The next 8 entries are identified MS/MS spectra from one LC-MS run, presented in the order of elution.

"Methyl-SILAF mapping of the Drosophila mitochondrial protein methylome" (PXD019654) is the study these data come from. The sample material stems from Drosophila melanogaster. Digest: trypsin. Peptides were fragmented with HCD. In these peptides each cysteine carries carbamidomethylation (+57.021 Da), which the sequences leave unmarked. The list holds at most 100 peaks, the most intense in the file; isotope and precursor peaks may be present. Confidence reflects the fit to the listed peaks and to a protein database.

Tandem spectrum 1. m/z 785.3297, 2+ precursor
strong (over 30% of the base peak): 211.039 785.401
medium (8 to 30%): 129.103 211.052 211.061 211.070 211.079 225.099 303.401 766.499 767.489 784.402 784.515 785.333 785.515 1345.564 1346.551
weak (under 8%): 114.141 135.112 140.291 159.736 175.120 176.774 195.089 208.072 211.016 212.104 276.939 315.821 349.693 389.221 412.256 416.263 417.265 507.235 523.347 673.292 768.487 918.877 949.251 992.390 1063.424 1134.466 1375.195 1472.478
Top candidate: SHPNAACMGHSMGGR
Confidence: strong, 90%
Runners-up: none found
Peak annotations: 175.120 = y1+; 225.099 = b2+; 507.235 = b5+; 785.333 = precursor++; 992.390 = y9+; 1063.424 = b10+; 1134.466 = y11+; 1345.564 = y13+

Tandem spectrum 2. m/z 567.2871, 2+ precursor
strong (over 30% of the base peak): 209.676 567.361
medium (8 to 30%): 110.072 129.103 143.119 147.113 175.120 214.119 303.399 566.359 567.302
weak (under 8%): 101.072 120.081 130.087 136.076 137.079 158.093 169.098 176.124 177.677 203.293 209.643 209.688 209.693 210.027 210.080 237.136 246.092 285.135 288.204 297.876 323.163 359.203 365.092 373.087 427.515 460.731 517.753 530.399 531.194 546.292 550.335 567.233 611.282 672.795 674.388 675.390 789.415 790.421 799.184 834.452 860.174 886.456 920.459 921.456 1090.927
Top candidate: VNMDKEELR
Confidence: very strong, 99%
Runners-up: none found
Peak annotations: 158.093 = y1-NH3+; 175.120 = y1+; 176.124 = y1+ M+1; 214.119 = b2+; 288.204 = y2+; 460.731 = y7++; 517.753 = y8++; 546.292 = y4+; 674.388 = y5+; 675.390 = y5+ M+1; 789.415 = y6+; 790.421 = y6+ M+1; 920.459 = y7+; 921.456 = y7+ M+1

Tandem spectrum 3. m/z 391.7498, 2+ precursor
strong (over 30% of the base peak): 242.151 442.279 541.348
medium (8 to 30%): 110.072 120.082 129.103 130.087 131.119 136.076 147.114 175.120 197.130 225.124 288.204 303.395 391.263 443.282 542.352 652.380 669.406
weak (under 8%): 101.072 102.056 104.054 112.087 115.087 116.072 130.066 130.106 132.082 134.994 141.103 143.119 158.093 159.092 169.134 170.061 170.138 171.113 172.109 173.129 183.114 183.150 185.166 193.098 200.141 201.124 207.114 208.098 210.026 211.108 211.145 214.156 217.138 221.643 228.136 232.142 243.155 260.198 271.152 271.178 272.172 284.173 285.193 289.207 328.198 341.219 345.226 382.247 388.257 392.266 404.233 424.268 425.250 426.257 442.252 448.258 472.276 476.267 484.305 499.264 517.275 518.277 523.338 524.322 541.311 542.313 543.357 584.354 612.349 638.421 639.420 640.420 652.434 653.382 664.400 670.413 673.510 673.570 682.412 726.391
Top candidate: LQVPLGR
Confidence: very strong, 99%
Runners-up: none found
Peak annotations: 101.072 = Imm-Q; 112.087 = Imm-R-NH3; 143.119 = internal LG-CO; 158.093 = y1-NH3+; 169.134 = internal VP-CO; 170.138 = internal VP-CO M+1; 171.113 = internal LG; 175.120 = y1+; 183.150 = internal PL-CO; 197.130 = internal VP; 200.141 = internal QV-CO; 211.145 = internal PL; 214.156 = a2+; 221.643 = y4++; 225.124 = b2-NH3+; 228.136 = internal QV; 232.142 = y2+; 242.151 = b2+; 243.155 = b2+ M+1; 271.178 = y5++; 328.198 = y3-NH3+; 341.219 = b3+; 345.226 = y3+; 424.268 = y4-H2O+; 425.250 = y4-NH3+; 426.257 = y4-NH3+ M+1; 442.279 = y4+; 443.282 = y4+ M+1; 524.322 = y5-NH3+; 541.348 = y5+; 542.352 = y5+ M+1; 543.357 = y5+ M+2; 652.380 = y6-NH3+; 653.382 = y6-NH3+ M+1; 669.406 = y6+; 670.413 = y6+ M+1

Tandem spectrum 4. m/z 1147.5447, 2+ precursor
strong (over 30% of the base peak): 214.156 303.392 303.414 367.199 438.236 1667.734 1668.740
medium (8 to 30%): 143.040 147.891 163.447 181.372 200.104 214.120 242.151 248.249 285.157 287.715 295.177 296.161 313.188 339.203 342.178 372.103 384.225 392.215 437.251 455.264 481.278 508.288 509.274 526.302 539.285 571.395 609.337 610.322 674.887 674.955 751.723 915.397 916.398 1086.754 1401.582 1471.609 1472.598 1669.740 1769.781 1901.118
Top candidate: QIAAAATPVANQQDSCEFGSTK
Confidence: strong, 90%
Runners-up: none found
Peak annotations: 214.120 = internal AAA; 214.156 = a2+; 242.151 = b2+; 285.157 = internal VAN; 295.177 = b3-H2O+; 296.161 = b3-NH3+; 313.188 = b3+; 367.199 = b4-NH3+; 384.225 = b4+; 392.215 = y4+; 437.251 = b5-H2O+; 438.236 = b5-NH3+; 455.264 = b5+; 508.288 = b6-H2O+; 509.274 = b6-NH3+; 526.302 = b6+; 539.285 = y5+; 609.337 = b7-H2O+; 610.322 = b7-NH3+; 915.397 = y8+; 916.398 = y8+ M+1; 1471.609 = y13+; 1667.734 = y15+; 1668.740 = y15+ M+1; 1669.740 = y15+ M+2

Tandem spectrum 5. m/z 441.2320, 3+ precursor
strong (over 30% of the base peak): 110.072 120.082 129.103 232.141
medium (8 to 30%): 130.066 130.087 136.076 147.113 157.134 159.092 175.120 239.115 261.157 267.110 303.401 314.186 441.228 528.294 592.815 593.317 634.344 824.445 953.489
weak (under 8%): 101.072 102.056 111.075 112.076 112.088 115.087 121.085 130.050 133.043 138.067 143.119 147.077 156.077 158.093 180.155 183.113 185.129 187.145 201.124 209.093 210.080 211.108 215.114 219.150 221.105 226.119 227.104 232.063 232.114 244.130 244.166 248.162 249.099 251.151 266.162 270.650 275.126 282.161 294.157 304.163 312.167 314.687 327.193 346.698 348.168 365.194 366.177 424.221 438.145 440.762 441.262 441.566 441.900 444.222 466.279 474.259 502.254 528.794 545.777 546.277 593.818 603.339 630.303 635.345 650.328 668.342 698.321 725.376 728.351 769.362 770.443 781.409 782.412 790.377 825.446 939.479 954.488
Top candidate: HEVGIRWPDGR
Confidence: very strong, 99%
Runners-up: none found
Peak annotations: 102.056 = Imm-E; 110.072 = Imm-H; 111.075 = Imm-H M+1; 112.088 = Imm-R-NH3; 158.093 = y1-NH3+; 159.092 = Imm-W; 175.120 = y1+; 215.114 = y2-NH3+; 232.141 = y2+; 239.115 = a2+; 249.099 = b2-H2O+; 267.110 = b2+; 346.698 = b6++; 348.168 = b3-H2O+; 366.177 = b3+; 444.222 = y4+; 528.294 = y9++; 528.794 = y9++ M+1; 545.777 = b9++; 546.277 = b9++ M+1; 592.815 = y10++; 593.317 = y10++ M+1; 593.818 = y10++ M+2; 630.303 = y5+; 939.479 = y8-NH3+

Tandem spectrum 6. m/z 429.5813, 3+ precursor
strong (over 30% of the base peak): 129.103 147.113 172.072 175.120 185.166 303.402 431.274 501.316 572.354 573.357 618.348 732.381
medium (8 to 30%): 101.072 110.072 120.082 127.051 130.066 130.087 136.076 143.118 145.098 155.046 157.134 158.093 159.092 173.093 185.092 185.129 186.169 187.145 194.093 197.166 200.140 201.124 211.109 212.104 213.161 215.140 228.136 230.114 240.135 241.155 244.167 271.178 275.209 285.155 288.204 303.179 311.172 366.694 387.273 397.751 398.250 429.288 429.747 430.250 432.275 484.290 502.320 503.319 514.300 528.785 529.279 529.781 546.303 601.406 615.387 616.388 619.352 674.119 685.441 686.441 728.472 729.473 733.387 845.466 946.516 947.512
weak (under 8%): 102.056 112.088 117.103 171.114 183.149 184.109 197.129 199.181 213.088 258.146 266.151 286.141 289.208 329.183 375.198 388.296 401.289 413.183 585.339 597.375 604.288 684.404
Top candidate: IVQTIWDQRK
Confidence: very strong, 99%
Runners-up: none found
Peak annotations: 101.072 = Imm-Q; 112.088 = Imm-R-NH3; 129.103 = y1-H2O+; 130.087 = y1-NH3+; 147.113 = y1+; 159.092 = Imm-W; 185.166 = a2+; 186.169 = a2+ M+1; 213.161 = b2+; 311.172 = internal VQT-H2O; 329.183 = internal VQT; 366.694 = y5++; 431.274 = y3+; 432.275 = y3+ M+1; 528.785 = y8-H2O++; 529.279 = y4-NH3+; 546.303 = y4+; 732.381 = y5+; 733.387 = y5+ M+1; 845.466 = y6+; 946.516 = y7+; 947.512 = y7+ M+1
Probable co-eluting peptide: GNLANVIR/2 at m/z 428.76, with 172.072 = b2+; 175.120 = y1+; 285.155 = b3+; 288.204 = y2+; 387.273 = y3+; 501.316 = y4+; 572.354 = y5+; 685.441 = y6+

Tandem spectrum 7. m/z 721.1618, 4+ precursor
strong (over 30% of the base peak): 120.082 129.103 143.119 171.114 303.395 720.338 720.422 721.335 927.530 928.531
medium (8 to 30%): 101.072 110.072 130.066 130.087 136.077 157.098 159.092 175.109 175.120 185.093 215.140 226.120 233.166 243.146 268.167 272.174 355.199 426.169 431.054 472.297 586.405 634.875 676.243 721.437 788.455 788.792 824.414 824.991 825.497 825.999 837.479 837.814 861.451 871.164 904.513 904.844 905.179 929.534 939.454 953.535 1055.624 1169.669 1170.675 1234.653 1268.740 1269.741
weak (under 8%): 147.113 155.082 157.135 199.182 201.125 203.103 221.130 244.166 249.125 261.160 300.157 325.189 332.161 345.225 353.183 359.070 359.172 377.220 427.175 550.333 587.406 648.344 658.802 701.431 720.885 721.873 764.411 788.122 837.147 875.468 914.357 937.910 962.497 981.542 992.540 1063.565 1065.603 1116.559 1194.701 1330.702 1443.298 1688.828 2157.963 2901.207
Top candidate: GITTFIVDRETPGLIVNKPEDKLGIR
Confidence: very strong, 99%
Runners-up: none found
Peak annotations: 120.082 = Imm-F; 143.119 = a2+; 171.114 = b2+; 175.120 = y1+; 244.166 = a3+; 268.167 = internal PGL; 345.225 = y3+; 355.199 = b4-H2O+; 550.333 = y15+++; 586.405 = y5+; 587.406 = y5+ M+1; 634.875 = y11++; 701.431 = y6+; 788.122 = y21+++; 788.455 = y21+++ M+1; 788.792 = y21+++ M+2; 824.991 = y15++; 825.497 = y15++ M+1; 825.999 = y15++ M+2; 837.147 = y22+++; 837.479 = y22+++ M+1; 837.814 = y22+++ M+2; 904.513 = y24+++; 904.844 = y24+++ M+1; 905.179 = y24+++ M+2; 927.530 = y8+; 928.531 = y8+ M+1; 929.534 = y8+ M+2; 1055.624 = y9+; 1169.669 = y10+; 1170.675 = y10+ M+1; 1268.740 = y11+; 1269.741 = y11+ M+1; 1330.702 = b12+

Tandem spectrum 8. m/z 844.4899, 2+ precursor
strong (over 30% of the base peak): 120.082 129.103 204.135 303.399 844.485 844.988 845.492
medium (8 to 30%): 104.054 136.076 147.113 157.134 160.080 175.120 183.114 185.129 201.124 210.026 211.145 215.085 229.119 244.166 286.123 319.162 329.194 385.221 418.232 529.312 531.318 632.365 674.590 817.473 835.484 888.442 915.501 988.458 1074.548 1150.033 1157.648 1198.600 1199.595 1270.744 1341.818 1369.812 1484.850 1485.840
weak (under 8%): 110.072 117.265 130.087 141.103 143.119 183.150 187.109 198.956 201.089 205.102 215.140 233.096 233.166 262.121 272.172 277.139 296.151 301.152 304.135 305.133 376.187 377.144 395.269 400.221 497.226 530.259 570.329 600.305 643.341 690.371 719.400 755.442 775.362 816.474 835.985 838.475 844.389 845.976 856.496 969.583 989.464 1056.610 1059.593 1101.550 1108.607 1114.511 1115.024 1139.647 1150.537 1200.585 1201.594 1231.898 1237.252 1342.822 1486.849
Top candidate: LRDGVTLTLSTLVDGK
Confidence: very strong, 99%
Runners-up: none found
Peak annotations: 129.103 = y1-H2O+; 130.087 = y1-NH3+; 147.113 = y1+; 187.109 = y2-NH3+; 204.135 = y2+; 301.152 = y3-H2O+; 319.162 = y3+; 385.221 = b3+; 400.221 = y4-H2O+; 418.232 = y4+; 531.318 = y5+; 570.329 = b11-H2O++; 632.365 = y6+; 719.400 = y7+; 755.442 = b7+; 835.484 = precursor-H2O++; 835.985 = precursor-H2O++ M+1; 838.475 = b8-H2O+; 844.485 = precursor++; 844.988 = precursor++ M+1; 845.492 = precursor++ M+2; 856.496 = b8+; 969.583 = b9+; 1056.610 = b10+; 1139.647 = b11-H2O+; 1157.648 = b11+; 1270.744 = b12+; 1341.818 = a13+; 1342.822 = a13+ M+1; 1369.812 = b13+; 1484.850 = b14+